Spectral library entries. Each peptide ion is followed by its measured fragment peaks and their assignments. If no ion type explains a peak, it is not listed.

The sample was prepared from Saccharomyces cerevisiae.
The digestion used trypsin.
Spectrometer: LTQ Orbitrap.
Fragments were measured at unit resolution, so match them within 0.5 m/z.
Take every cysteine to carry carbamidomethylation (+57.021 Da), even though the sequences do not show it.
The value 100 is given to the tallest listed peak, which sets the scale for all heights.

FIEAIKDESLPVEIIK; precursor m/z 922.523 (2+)
(461.2,22%) b4
(698.5,88%) y6
(699.6,28%) y6 M+1
(728.2,33%) y13(2+)
(792.6,22%) y14(2+)
(811.6,15%) y7
(817.6,15%) b7
(898.7,31%) y8
(899.6,14%) y8 M+1
(1027.7,33%) y9
(1028.6,16%) y9 M+1
(1128.6,15%) b10-18
(1142.4,100%) y10
(1146.5,50%) b10
(1147.5,15%) b10 M+1
(1270.7,76%) y11
(1271.7,46%) y11 M+1
(1383.8,15%) y12
(1471.6,14%) b13
(1584.7,16%) b14
Probability correct: 0.99

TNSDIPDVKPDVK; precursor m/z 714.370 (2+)
(246.1,14%) y2
(418.2,10%) b4
(458.3,14%) y4
(513.2,13%) b5-18
(531.4,17%) b5
(586.5,11%) y5
(606.9,10%) y11(2+)
(668.5,7%) y6-17
(685.5,29%) y6
(686.5,11%) y6 M+1
(743.3,6%) b7
(825.4,6%) b8-17
(842.3,7%) b8
(897.5,100%) y8
(898.6,14%) y8 M+1
(1010.7,15%) y9
(1182.6,62%) b11
(1183.6,13%) b11 M+1
Probability correct: 0.99

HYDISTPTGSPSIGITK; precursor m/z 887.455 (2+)
(301.1,13%) b2
(398.2,15%) b3-18
(416.2,11%) b3
(529.2,26%) b4
(616.4,7%) b5
(699.2,21%) b6-18
(715.5,20%) y7
(717.3,32%) b6
(859.5,13%) y9
(878.4,22%) parent-18(2+)
(1039.6,8%) y11-18
(1057.6,100%) y11
(1058.6,16%) y11 M+1
(1059.5,14%) b10
(1158.6,25%) y12
(1245.8,40%) y13
(1246.8,7%) y13 M+1
(1356.5,11%) b13
(1358.8,17%) y14
(1359.7,6%) y14 M+1
(1473.7,41%) y15
(1474.8,6%) y15 M+1
(1526.7,10%) b15
Probability correct: 0.99

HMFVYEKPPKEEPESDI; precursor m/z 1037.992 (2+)
(416.3,7%) b3
(515.3,10%) b4
(560.3,12%) y5
(807.4,44%) b6
(808.3,8%) b6 M+1
(871.5,7%) b14(2+)
(904.2,14%) y15(2+)
(915.2,10%) b15(2+)
(935.5,51%) b7
(936.4,11%) b7 M+1
(969.7,12%) y16(2+)
(972.8,67%) b16(2+)
(1122.5,7%) y10-18
(1140.6,100%) y10
(1141.7,36%) y10 M+1
(1268.6,24%) y11
(1379.7,10%) y12-18
(1397.8,8%) y12
(1515.7,33%) b12
(1516.7,18%) b12 M+1
(1560.7,18%) y13
(1561.8,12%) y13 M+1
(1659.7,10%) y14
(1806.7,11%) y15
Probability correct: 0.99

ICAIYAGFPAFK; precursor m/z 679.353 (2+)
(274.1,13%) b2
(345.3,38%) b3
(430.4,11%) a4
(458.2,20%) b4
(462.3,44%) y4
(609.2,18%) y5
(621.2,21%) b5
(666.4,53%) y6
(670.6,76%) parent-18(2+)
(692.4,15%) b6
(737.4,39%) y7
(749.4,12%) b7
(896.3,47%) b8
(900.4,100%) y8
(1013.7,37%) y9
(1084.6,58%) y10
(1211.6,16%) b11
Probability correct: 0.99